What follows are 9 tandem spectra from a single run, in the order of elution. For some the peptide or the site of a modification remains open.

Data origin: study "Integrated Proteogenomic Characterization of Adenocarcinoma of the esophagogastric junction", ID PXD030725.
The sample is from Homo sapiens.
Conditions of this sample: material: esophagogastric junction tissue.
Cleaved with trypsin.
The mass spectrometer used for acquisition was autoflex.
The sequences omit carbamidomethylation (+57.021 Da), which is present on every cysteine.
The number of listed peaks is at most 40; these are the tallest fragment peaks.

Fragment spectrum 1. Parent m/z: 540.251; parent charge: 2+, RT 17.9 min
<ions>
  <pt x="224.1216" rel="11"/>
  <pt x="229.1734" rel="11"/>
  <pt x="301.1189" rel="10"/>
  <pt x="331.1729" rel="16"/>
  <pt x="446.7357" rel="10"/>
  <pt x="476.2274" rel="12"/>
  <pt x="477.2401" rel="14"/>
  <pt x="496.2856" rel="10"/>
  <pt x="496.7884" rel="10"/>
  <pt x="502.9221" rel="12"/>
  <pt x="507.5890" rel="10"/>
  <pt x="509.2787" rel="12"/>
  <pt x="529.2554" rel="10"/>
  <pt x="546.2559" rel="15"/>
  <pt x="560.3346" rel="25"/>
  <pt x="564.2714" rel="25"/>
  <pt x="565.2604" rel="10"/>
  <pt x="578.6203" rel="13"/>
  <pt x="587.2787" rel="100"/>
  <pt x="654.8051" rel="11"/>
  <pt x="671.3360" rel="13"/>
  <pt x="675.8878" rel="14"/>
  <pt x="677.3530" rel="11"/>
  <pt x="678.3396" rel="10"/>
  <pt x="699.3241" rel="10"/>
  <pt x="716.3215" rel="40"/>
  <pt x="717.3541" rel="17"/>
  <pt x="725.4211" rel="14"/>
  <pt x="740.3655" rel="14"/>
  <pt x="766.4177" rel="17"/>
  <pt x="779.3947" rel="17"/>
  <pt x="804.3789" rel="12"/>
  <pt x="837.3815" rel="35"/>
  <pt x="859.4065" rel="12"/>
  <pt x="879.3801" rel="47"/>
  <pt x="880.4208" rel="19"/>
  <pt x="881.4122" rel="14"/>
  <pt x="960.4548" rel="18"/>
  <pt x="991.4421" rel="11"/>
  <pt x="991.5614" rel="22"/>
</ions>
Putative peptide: ELCLSSQSR
Probability: 80%
What each peak is:
y4 477.2401
y5-H2O 546.2559
y5 564.2714
y6 677.3530
y7 837.3815

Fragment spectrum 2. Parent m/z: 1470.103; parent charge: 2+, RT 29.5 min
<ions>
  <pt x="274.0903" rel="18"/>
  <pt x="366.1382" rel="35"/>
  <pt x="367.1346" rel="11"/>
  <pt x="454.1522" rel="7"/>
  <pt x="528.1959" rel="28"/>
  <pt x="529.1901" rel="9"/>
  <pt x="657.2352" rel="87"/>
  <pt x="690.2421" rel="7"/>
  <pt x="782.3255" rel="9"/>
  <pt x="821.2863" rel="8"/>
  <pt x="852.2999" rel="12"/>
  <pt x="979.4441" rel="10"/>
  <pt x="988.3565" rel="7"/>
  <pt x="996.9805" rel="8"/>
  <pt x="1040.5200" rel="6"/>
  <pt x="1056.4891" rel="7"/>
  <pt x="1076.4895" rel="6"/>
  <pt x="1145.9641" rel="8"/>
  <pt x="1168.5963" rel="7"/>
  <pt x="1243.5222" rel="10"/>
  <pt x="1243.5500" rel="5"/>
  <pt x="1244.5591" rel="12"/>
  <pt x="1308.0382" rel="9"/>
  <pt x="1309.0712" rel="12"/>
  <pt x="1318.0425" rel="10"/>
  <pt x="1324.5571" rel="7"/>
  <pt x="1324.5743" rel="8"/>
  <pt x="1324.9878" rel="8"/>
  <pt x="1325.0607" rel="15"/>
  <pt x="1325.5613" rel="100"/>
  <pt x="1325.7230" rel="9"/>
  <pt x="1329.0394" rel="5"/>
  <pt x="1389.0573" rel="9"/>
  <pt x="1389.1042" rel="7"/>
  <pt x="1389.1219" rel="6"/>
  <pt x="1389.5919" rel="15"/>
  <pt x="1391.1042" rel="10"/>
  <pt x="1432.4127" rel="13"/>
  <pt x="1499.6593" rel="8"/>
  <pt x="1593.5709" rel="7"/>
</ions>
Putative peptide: none found

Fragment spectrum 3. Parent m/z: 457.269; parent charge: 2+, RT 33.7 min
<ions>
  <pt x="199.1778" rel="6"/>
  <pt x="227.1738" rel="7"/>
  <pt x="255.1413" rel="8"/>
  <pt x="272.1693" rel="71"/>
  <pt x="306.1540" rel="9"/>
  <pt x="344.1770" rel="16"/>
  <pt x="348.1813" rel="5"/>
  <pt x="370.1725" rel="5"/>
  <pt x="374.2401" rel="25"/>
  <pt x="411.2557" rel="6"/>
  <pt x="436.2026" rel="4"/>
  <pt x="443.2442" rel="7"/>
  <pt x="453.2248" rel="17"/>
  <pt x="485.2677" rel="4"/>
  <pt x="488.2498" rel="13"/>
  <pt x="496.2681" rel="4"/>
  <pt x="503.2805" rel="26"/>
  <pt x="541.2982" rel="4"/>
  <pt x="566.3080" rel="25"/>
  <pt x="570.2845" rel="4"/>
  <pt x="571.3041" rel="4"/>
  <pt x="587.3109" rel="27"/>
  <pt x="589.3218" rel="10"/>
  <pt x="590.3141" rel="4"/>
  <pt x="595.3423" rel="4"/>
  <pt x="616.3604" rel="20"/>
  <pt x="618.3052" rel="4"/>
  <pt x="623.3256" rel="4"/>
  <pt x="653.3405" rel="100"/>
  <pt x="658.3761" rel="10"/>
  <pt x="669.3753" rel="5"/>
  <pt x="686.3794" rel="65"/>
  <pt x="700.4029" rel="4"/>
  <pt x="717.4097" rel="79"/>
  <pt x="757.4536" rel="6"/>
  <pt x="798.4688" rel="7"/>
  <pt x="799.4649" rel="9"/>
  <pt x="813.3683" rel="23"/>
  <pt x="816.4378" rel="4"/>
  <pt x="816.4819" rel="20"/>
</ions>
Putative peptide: unknown

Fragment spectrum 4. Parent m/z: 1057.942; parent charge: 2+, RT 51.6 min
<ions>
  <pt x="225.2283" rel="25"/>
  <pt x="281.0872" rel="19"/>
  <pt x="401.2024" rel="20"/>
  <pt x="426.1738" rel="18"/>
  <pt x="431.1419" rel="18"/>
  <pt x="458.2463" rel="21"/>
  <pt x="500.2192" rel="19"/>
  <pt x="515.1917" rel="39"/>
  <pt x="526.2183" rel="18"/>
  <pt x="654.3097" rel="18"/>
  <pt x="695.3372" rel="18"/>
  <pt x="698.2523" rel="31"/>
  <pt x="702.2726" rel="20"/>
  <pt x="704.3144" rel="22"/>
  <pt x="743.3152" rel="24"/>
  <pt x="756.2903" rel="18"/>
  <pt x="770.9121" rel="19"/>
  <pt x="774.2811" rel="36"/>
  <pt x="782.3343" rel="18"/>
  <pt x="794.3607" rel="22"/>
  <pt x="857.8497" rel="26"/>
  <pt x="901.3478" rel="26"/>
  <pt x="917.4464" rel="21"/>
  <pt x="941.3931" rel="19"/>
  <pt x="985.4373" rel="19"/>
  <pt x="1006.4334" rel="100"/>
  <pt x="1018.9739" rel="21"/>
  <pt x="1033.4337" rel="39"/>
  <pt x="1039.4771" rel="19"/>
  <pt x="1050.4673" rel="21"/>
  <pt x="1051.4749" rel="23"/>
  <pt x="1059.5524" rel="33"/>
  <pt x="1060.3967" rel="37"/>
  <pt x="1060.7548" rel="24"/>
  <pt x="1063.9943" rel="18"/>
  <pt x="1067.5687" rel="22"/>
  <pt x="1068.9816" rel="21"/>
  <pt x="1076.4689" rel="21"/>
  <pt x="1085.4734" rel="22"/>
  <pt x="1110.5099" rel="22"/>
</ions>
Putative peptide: no reliable match

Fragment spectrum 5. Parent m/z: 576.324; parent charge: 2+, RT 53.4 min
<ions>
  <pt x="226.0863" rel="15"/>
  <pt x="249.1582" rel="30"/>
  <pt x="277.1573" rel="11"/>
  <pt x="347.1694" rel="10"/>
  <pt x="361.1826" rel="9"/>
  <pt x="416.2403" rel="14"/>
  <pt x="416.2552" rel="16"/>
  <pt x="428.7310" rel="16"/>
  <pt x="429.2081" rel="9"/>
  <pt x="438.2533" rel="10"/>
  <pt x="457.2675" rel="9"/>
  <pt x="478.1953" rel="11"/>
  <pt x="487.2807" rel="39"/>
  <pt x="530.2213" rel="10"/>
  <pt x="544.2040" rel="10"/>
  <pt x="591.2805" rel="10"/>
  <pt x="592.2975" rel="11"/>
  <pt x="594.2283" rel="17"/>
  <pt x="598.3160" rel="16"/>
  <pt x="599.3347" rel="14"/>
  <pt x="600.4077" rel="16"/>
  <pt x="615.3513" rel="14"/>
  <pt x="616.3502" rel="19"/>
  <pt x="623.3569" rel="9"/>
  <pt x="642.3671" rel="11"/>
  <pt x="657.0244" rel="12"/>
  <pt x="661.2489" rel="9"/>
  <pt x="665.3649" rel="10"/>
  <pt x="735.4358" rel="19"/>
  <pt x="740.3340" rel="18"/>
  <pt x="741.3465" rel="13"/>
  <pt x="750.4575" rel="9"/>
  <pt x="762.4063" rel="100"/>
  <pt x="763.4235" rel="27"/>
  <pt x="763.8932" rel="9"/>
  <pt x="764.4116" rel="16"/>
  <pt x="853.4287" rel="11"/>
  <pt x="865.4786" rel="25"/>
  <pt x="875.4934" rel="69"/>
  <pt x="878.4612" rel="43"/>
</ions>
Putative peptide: LYLFQAPTAK
Probability: 85%
Chemical formula: C56H86N12O14
Calculated monoisotopic mass: 1150.6386 Da
Source protein: PH and SEC7 domain-containing protein 4 (PSD4, Q8NDX1)
What each peak is:
a2 249.1582
b2 277.1573
int FQA 347.1694
y4 416.2552
y8(2+) 438.2533
y5 487.2807
y6-NH3 598.3160
y6 615.3513
b5 665.3649
y7 762.4063
y8 875.4934

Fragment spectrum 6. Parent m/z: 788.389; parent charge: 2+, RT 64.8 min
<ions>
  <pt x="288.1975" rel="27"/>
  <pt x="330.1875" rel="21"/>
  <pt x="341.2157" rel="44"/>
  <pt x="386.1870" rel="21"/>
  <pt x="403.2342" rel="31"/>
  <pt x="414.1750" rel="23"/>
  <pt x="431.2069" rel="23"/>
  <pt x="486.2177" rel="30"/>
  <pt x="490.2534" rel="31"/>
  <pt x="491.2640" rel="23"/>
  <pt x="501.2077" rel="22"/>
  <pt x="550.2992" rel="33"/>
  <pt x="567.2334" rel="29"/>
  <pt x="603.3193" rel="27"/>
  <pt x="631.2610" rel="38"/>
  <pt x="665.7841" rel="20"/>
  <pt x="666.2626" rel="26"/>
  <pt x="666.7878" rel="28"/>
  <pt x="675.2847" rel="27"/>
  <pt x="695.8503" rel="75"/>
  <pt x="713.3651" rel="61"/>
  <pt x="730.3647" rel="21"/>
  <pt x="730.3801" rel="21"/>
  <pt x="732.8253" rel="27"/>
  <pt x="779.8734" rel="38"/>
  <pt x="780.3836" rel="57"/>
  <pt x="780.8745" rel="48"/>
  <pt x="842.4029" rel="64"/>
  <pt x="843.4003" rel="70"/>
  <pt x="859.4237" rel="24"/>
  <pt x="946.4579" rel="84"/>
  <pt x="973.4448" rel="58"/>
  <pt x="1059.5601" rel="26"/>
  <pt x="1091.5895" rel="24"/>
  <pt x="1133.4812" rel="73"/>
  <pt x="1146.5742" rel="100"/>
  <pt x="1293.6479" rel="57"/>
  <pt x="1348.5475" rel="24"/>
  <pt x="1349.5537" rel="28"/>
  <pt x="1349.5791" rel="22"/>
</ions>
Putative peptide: SPCRGRVCISDLR
Probability: 65%
What each peak is:
y2 288.1975
y3 403.2342
y4 490.2534
precursor-NH3(2+) 779.8734
b8 973.4448
Likely interfering peptide: WPFSLSEQQLDAR (2+, m/z 788.89): b3 431.2069, y6 730.3801, y7 859.4237, y8 946.4579, y10 1146.5742, y11 1293.6479

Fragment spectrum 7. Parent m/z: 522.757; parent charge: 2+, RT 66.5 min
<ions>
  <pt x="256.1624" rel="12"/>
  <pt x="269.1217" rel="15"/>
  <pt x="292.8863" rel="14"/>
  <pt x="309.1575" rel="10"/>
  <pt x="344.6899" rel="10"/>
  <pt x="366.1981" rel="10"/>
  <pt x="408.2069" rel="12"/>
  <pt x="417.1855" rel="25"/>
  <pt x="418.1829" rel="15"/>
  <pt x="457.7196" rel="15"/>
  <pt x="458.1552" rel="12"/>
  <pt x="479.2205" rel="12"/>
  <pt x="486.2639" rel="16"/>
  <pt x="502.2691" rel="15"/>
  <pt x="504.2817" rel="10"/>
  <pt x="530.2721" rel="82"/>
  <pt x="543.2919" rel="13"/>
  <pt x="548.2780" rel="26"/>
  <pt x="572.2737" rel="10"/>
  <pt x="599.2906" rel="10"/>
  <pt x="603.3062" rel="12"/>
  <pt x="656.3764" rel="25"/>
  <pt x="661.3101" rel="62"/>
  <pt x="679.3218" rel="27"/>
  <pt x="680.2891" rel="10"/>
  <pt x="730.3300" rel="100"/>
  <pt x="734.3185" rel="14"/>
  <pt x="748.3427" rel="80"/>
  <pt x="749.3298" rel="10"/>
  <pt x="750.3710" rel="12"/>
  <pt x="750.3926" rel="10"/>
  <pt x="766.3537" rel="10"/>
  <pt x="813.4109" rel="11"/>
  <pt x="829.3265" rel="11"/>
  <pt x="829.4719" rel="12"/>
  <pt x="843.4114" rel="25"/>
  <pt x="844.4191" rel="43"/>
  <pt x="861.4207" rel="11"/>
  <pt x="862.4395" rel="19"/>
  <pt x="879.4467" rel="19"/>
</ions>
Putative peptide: no reliable match

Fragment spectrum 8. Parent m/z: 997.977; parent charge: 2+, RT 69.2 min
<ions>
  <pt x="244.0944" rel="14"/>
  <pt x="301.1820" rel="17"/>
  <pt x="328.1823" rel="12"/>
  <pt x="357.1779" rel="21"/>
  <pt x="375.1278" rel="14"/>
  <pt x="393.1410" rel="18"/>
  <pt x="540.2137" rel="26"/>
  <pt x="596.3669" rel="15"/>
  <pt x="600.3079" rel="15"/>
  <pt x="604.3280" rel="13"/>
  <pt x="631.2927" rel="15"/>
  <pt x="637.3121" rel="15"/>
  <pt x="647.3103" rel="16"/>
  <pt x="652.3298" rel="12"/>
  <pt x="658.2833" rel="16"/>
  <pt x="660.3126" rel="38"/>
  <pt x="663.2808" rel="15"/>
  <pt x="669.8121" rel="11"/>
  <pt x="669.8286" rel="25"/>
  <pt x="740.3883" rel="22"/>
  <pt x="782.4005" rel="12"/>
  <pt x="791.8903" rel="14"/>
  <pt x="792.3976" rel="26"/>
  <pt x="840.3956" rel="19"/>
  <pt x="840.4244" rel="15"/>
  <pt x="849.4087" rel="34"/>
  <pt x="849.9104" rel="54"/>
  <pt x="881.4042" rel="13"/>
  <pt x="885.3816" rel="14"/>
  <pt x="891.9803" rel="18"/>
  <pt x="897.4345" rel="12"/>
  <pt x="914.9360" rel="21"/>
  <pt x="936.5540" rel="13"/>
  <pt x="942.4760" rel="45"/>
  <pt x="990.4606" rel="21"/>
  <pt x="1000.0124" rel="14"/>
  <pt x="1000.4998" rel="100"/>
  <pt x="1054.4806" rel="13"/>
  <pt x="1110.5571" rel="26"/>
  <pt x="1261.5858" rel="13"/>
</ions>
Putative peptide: no reliable match

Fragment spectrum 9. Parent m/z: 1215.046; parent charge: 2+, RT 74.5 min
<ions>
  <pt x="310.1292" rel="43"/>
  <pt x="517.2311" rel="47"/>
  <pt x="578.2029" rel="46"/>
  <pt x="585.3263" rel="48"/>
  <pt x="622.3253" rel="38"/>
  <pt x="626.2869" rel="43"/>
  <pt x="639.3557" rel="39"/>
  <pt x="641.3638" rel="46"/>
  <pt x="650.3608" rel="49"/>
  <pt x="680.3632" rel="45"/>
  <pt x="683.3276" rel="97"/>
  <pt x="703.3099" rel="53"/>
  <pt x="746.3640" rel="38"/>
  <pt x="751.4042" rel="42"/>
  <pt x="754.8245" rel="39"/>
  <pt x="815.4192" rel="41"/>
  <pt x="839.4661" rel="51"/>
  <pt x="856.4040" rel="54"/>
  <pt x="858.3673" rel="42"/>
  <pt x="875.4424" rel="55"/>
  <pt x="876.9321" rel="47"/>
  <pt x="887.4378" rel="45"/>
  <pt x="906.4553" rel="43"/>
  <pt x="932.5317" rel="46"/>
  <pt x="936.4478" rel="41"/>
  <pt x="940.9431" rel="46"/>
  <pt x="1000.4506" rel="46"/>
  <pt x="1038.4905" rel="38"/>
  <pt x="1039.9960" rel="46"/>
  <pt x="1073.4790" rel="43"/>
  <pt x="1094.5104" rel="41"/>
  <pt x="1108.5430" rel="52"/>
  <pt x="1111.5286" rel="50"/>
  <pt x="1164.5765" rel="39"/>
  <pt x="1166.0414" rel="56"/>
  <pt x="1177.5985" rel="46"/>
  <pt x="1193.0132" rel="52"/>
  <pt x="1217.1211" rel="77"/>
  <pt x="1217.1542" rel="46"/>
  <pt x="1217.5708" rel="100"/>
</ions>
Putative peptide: no peptide assigned